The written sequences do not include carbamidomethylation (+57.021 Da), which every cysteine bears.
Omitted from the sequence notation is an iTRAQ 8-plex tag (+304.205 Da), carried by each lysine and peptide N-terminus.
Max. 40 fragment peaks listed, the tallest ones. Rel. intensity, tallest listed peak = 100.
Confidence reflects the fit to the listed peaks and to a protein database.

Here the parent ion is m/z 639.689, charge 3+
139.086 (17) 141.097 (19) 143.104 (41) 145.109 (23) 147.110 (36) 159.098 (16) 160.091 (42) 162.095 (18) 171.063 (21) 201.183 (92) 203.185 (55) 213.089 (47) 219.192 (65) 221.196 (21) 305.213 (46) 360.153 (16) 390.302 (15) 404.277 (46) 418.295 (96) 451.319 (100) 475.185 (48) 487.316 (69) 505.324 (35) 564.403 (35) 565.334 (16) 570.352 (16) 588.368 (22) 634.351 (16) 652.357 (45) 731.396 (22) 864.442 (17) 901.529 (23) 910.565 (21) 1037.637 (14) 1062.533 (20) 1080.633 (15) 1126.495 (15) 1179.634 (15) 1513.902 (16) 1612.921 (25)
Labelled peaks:
451.319: y1
418.295: b1
487.316: b2-18
305.213: whole tag
652.357: b3
505.324: b2
564.403: y2
731.396: b4-18
588.368: b3-64
1062.533: b7-64
864.442: b5
360.153: PDF internal
634.351: b3-18
390.302: a1
Proposed peptide: ISM(ox)PDFDLNLK [0.99]
Modifications: oxidation on M3
Calculated mass: 1916.0539 Da
Matched intensity: 41%
Bond coverage: 6 of 10
Protein's organism: Mus musculus
Measured neutral mass: 1916.045 Da
Residues the ladder does not order: P4-D5, F6-N9

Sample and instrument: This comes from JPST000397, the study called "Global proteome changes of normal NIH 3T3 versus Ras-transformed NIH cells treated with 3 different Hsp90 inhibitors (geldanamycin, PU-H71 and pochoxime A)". Species sampled: Mus musculus. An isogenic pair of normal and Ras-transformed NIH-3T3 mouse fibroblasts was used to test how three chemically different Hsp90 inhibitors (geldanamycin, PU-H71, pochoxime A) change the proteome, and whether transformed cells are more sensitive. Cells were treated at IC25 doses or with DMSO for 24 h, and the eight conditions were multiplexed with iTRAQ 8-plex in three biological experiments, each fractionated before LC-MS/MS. Recorded for this sample: material: cultured fibroblast cells; time: 24 h treatment; medium: DMEM with 10% fetal bovine serum; mixed in run: normal NIH-3T3 and Ras-transformed NIH-3T3 cells treated with vehicle (DMSO), geldanamycin, PU-H71 or pochoxime A. Proteins were proteolysed with trypsin. Source instrument: TripleTOF 5600.